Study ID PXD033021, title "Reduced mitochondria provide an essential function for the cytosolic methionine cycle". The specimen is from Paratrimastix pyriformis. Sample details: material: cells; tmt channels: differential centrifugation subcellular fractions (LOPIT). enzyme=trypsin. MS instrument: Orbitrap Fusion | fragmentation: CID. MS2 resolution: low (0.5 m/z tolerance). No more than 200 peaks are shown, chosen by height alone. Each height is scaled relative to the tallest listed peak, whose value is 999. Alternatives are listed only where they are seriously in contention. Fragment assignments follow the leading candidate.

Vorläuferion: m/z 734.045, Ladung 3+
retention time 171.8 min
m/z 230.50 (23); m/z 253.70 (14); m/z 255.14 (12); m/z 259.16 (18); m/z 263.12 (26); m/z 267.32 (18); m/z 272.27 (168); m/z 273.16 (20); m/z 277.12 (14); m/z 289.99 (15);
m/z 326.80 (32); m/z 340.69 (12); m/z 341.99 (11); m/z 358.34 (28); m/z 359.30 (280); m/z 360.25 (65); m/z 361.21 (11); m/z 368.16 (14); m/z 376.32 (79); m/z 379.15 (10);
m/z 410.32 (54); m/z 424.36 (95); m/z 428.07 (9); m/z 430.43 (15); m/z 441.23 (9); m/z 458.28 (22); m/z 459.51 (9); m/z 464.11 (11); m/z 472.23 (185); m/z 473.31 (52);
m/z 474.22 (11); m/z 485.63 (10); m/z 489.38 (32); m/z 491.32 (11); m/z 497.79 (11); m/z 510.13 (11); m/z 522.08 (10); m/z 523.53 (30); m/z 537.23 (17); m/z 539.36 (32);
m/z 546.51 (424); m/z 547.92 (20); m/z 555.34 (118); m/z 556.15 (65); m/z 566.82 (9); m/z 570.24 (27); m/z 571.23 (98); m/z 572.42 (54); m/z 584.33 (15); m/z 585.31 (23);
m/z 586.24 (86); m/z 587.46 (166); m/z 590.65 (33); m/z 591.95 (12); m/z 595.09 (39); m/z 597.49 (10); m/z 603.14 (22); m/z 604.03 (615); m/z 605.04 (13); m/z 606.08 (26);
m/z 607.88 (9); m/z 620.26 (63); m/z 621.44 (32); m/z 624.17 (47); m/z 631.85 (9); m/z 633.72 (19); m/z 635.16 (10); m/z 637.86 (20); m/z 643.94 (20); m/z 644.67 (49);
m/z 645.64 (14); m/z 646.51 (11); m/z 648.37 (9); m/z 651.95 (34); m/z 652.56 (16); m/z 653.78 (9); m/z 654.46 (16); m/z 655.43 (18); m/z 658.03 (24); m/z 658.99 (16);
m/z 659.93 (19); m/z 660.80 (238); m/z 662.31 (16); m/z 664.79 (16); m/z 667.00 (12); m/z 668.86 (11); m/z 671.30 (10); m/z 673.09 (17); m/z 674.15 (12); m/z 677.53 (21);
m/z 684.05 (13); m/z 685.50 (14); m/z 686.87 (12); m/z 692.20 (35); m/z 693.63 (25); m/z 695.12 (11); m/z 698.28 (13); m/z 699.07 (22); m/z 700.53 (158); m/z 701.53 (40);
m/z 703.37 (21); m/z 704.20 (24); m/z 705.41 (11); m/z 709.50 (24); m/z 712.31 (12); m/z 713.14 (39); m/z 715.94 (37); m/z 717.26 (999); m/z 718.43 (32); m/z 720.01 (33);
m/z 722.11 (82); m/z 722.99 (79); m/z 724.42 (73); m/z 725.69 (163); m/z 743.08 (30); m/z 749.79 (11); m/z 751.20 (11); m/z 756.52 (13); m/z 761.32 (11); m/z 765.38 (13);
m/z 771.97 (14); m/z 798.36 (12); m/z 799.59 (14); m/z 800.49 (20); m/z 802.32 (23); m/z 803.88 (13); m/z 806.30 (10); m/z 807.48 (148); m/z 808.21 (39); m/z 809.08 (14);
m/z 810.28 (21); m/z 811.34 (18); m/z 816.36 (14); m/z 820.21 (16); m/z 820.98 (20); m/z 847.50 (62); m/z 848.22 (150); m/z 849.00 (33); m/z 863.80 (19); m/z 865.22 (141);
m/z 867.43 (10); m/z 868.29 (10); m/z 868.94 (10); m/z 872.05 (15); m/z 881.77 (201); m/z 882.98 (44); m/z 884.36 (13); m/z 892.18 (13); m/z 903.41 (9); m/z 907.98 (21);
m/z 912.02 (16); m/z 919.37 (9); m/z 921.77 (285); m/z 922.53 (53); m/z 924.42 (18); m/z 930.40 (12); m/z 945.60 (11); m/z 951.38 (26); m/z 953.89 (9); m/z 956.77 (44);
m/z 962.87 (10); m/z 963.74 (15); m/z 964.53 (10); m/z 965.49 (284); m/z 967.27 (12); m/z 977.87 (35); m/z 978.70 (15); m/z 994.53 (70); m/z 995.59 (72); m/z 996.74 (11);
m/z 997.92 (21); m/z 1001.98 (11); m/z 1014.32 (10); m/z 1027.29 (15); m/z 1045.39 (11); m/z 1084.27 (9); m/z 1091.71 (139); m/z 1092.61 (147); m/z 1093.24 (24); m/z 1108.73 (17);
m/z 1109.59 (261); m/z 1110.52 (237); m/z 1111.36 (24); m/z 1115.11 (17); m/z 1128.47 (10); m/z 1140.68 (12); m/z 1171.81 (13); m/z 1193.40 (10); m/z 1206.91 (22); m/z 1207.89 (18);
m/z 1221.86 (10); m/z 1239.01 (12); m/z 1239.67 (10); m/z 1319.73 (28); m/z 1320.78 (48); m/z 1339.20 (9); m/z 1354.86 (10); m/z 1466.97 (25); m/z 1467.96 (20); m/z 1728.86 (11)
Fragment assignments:
y2	272.27
y3 or b1	359.30
b5++	424.36
b2	458.28
y4	472.23
y4 isotope	473.31
y9++	546.51
b7++	555.34
y5	587.46
y10++ or b8++	604.03
b9++	660.80
y11++	677.53
b4	700.53
b4 isotope	701.53
b11++	807.48
b5	847.50
b12++	865.22
y15++ or b13++	921.77
y9	1091.71
b7-NH3	1092.61
b7	1109.59
b9	1319.73
b10	1466.97
b10 isotope	1467.96
Assignment: (+229.16)-EVLEM(+15.99)FDPLFFDISPR, 99%
Elemental formula: C100[13C]4H155N20[15N]O29S; Bonds covered: 9 of 15; Taxon: Paratrimastix pyriformis; Observed mass: 2199.113 Da; Residues whose order the peaks leave open: E1-V2, L3-E4, F6-D7, P8-L9, I13-S14, P15-R16